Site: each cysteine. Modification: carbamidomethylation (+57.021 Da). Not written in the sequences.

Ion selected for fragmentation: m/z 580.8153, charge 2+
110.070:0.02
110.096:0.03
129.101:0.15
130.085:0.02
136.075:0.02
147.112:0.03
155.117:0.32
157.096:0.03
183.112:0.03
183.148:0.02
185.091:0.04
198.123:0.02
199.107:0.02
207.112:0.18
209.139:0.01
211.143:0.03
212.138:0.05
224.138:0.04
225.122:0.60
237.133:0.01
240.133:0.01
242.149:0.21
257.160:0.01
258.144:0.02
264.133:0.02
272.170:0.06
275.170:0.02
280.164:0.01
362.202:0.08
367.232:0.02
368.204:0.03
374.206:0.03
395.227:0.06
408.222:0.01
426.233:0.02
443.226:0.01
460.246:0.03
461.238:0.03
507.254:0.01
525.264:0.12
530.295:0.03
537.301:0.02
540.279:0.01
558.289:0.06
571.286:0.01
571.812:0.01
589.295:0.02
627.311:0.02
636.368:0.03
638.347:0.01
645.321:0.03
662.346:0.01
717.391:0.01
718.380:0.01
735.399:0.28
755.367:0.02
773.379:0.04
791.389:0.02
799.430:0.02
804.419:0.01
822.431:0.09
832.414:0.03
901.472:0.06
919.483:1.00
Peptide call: (-17.03)-QFLGVLASSQK - more likely than not, 80%; or (-17.03)-QLFGVLASSQK - less likely, 5%
Two adjacent residues could be the other way round.
Neutral mass: 1159.616 Da
Ion assignments (best match): 129.101 [y1-H2O], 130.085 [y1-NH3], 147.112 [y1], 257.160 [y2-H2O], 258.144 [y2-NH3], 275.170 [y2], 362.202 [y3], 395.227 [y8++], 571.812 [precursor-H2O++], 799.430 [b8]

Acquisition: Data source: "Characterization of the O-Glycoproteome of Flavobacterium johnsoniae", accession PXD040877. Sample origin: Flavobacterium johnsoniae UW101. Sample conditions: strain: UW101; material: soluble fraction; extract: SDS-PAGE gel bands, trypsin digest. Enzyme: trypsin. Tandem mass spectra were obtained on Orbitrap Fusion Lumos.